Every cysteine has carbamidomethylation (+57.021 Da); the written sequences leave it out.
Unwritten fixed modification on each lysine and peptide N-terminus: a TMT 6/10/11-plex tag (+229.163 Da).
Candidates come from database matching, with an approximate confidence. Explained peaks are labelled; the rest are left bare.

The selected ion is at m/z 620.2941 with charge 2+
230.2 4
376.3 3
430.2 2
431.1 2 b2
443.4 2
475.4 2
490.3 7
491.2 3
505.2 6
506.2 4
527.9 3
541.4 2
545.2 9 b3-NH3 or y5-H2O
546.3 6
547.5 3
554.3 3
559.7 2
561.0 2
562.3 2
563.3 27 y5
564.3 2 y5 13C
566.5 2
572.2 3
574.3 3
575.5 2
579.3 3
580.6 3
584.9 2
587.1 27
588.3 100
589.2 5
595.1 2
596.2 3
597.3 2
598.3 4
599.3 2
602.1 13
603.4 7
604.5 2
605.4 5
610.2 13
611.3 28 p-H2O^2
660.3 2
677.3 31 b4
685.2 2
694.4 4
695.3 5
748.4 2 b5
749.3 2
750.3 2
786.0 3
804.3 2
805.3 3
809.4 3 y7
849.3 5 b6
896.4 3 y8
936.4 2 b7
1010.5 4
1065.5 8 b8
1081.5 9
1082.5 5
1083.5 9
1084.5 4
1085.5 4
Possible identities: {"NSMDATSER": "very high"}
Mods: only the fixed ones
Calculated mass: 1238.5764 Da
Error: -2.2 ppm
Share of listed intensity explained: 28%
Backbone bonds with an ion: 7 of 8
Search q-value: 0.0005
Source protein: Argininosuccinate lyase (Asl, P20673)
Residues: 228-236
Species: Rattus norvegicus

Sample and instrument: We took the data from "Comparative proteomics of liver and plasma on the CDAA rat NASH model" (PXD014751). Sample organism: Rattus norvegicus. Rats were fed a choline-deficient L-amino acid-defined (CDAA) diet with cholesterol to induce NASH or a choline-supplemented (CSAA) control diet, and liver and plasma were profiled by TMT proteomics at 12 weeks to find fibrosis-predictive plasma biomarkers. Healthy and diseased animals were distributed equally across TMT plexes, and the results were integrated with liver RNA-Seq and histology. The sample: strain: Han Wistar (RjHan:WI); time: 12 weeks on diet; diet: CDAA and CSAA animals mixed in one TMT plex. Proteolytic enzyme: trypsin. Fragmentation: CID; instrument: Orbitrap Fusion Lumos. Expect fragment mass errors of up to 0.5 m/z.